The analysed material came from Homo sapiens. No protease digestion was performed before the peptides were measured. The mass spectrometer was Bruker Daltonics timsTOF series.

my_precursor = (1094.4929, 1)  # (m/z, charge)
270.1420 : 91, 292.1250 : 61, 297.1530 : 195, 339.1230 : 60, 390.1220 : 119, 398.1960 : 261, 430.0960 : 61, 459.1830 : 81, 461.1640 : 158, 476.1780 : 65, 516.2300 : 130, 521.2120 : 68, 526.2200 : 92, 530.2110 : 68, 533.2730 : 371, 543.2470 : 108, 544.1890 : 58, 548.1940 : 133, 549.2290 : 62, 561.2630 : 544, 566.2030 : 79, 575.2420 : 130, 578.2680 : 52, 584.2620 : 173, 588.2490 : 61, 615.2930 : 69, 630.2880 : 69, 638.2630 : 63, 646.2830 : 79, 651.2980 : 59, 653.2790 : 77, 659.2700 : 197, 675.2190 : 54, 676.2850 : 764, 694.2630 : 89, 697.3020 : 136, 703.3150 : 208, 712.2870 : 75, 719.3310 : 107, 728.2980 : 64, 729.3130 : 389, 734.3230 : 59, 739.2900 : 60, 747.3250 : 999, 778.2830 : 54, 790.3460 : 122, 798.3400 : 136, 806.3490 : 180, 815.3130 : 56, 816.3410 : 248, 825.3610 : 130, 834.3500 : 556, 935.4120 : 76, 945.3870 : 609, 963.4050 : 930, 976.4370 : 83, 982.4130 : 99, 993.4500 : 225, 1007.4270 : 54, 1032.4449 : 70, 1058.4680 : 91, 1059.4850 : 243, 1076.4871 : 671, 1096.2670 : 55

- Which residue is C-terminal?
  That is leucine or isoleucine (L/I).

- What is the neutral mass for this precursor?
  Taking the proton mass 1.00728 off the m/z and then multiplying by 1 gives 1093.486 Da.

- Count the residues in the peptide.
  10 amino acid residues.

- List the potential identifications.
  TPAQYDASEL - near certain

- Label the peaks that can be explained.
  - 697.3020: y6
- 825.3610: y7
- 993.4500: y9
- 270.1420: b3
- 398.1960: b4
- 561.2630: b5
- 676.2850: b6
- 747.3250: b7
- 834.3500: b8
- 963.4050: b9
- 516.2300: y5-H2O
- 976.4370: y9-NH3
- 543.2470: b5-H2O
- 659.2700: b6-NH3
- 729.3130: b7-H2O
- 816.3410: b8-H2O
- 945.3870: b9-H2O
- 533.2730: a5
- 719.3310: a7
- 935.4120: a9
- 1076.4871: precursor-H2O
- 292.1250: internal QY
- 297.1530: internal PAQ
- 575.2420: internal PAQYD
- 646.2830: internal PAQYDA

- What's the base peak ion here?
  The peak at m/z 747.3250 is the ion b7, which here means the first 7 residues (TPAQYDA), charge 1+.